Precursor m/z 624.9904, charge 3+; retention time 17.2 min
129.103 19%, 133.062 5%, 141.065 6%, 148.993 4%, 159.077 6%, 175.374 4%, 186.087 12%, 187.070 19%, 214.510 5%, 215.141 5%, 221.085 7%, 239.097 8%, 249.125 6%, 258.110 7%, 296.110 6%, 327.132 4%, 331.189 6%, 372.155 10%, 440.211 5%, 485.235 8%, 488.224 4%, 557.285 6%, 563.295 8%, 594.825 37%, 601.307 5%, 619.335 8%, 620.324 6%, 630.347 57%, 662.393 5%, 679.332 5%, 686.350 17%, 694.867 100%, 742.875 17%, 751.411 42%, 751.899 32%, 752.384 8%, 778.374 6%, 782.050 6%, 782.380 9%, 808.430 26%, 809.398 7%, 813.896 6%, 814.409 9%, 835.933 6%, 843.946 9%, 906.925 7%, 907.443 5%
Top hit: ADANLEAGNVKETRASRA [strong]
Chemical formula: C75H129N27O29
Explained intensity: 61%
Bonds covered: 9 of 17
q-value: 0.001
Protein match: Fibrillin-1 (FBN1, P35555)
Location: 25-42
Stretches of unproven order: G8-E12, T13-S16, R17-A18
What each peak is: 331.189 -> y6++ | 594.825 -> y11++ | 630.347 -> y12++ | 694.867 -> y13++ | 751.411 -> y14++ | 808.430 -> y15++ | 843.946 -> y16++ | 601.307 -> y17+++ | 187.070 -> b2+ | 258.110 -> b3+ | 372.155 -> b4+ | 485.235 -> b5+ | 814.409 -> b16++ | 686.350 -> y13-NH3++ | 159.077 -> a2+ | 186.087 -> int(AN)

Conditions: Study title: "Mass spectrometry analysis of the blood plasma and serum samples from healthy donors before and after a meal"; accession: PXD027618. Organism(s): Homo sapiens. Recorded for this sample: material: blood serum; clinical group: healthy; extract: endogenous peptides (below 10 kDa ultrafiltrate, C18 desalted). Measurement was carried out with no protease digestion. Measurements were performed with Q Exactive HF as the instrument.